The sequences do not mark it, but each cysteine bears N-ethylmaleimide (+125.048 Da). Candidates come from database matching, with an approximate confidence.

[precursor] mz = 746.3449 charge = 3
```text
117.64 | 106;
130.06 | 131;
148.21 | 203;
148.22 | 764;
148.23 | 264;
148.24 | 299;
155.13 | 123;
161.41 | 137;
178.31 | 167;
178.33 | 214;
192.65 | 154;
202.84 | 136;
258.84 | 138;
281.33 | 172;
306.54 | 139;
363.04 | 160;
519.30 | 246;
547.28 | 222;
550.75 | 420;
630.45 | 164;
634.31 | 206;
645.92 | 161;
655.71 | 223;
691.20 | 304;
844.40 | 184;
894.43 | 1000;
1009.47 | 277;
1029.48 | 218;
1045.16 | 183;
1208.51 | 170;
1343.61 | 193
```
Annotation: {"y5": 547.28, "y6 +S": 634.31, "y8 +PY": 894.43, "y9 +D": 1009.47, "b9": 844.40, "b11 +AN": 1029.48, "b12++ +A": 550.75, "b14 +QD": 1343.61}
Top hit: RPSGSSQSGANAQDPYSPTSSR (prob. 0.90)
Molecular formula: C89H141N31O37; Bond coverage: 7 of 21; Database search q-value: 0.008; Precursor neutral mass: 2236.013 Da; Residues the ladder does not order: R1-G9, A10-N11, P15-Y16, P18-R22

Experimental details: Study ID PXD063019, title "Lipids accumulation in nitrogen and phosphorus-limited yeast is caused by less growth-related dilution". The study covers Yarrowia lipolytica and Rhodotorula toruloides. Sample details: strain: IFO0880; material: cells; method: label-free data-dependent acquisition, Orbitrap Fusion Lumos. Protease for the digest: trypsin. Fragmentation type: HCD.